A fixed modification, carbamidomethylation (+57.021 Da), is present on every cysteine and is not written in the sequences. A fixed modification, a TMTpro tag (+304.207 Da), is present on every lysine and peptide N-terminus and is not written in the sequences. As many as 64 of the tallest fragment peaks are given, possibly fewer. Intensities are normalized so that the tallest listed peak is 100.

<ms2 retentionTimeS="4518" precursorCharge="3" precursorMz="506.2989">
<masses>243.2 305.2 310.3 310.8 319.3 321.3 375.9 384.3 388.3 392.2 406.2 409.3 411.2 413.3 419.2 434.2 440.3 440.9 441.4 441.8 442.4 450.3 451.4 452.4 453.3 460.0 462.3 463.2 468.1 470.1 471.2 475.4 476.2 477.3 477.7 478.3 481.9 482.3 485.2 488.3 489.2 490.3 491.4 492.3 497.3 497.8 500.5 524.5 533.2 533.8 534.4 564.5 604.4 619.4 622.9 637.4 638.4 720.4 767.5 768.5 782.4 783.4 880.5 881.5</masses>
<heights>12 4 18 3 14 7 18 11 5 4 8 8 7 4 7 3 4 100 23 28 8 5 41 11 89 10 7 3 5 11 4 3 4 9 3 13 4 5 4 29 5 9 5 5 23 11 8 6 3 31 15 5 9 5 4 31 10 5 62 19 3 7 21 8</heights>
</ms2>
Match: AM[Oxidation]IFPWK
Estimated probability: 0.95
Could also be: none in contention
Molecular formula: C61[13C]14H115N11[15N]4O15S
Theoretical neutral mass: 1515.8769 Da
Bonds covered: 4 of 6
Protein: Isoform 2 of L-selectin (SELL, P14151-2)
Position in protein: 13-19
Residues whose order the peaks leave open: A1-M2, I3-F4
Annotated peaks:
451.4: y1
637.4: y2
497.8: y5++
783.4: b4
880.5: b5
440.9: b5++
533.8: b6++
452.4: y1 iso1
638.4: y2 iso1

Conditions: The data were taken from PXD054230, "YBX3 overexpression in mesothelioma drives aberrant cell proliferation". The sample was obtained from Homo sapiens. Sample conditions: material: cultured cells; extract: OOPS interface (RNA-bound proteins); mixed conditions: mesothelioma patient-derived cell lines 7T, 8T, 13T and healthy primary control cells. Digestion of the proteins employed trypsin. Spectra from Orbitrap Fusion Lumos, fragmentation method CID. MS2 resolution: low (0.5 m/z tolerance).